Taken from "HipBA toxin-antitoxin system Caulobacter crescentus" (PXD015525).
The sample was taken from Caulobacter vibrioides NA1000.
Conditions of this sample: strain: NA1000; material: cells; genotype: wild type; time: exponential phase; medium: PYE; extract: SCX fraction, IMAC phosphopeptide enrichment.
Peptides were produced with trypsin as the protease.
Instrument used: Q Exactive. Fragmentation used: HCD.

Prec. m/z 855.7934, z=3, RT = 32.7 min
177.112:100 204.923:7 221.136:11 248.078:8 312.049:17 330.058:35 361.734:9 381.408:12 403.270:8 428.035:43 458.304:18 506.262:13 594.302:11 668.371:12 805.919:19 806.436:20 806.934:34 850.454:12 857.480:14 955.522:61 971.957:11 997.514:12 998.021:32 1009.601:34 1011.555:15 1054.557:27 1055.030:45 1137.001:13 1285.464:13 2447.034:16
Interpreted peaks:
458.30 y4
955.52 y9
506.26 b8++
805.92 b13++
1054.56 b18++
Suggested sequence: [Formyl]-IERLERGEIPIFEPGLDDLVAR 35%
Observed mass: 2564.358 Da